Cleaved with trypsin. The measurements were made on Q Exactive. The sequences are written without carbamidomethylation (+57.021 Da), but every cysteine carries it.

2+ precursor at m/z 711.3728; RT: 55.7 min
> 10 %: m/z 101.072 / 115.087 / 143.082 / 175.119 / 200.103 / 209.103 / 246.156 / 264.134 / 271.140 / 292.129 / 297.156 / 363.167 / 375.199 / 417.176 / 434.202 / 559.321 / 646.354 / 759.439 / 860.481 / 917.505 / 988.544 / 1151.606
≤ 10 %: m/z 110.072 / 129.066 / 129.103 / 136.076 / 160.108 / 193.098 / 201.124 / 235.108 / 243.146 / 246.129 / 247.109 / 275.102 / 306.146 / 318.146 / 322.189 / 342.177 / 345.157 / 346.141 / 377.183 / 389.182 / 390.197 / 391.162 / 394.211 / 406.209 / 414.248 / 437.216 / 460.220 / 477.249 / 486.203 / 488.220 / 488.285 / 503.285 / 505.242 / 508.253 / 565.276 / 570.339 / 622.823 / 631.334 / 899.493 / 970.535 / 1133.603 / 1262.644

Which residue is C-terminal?
Arginine [R].

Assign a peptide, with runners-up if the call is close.
AAQYAGTLSAIEAR - confident

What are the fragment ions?
175.119 (y1), 246.156 (y2), 375.199 (y3), 488.285 (y4), 559.321 (y5), 646.354 (y6), 759.439 (y7), 860.481 (y8), 917.505 (y9), 988.544 (y10), 1151.606 (y11), 143.082 (b2), 271.140 (b3), 434.202 (b4), 505.242 (b5), 899.493 (y9-H2O), 970.535 (y10-H2O), 1133.603 (y11-H2O), 1262.644 (y12-NH3), 631.334 (y12-H2O++), 417.176 (b4-NH3), 115.087 (a2), 243.146 (a3), 406.209 (a4), 477.249 (a5), 129.066 (int AG), 200.103 (int AQ), 201.124 (int LS), 235.108 (int YA), 264.134 (int QY-CO), 292.129 (int QY), 363.167 (int AQY), 101.072 (imm. Q), 136.076 (imm. Y)

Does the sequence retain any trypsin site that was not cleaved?
None.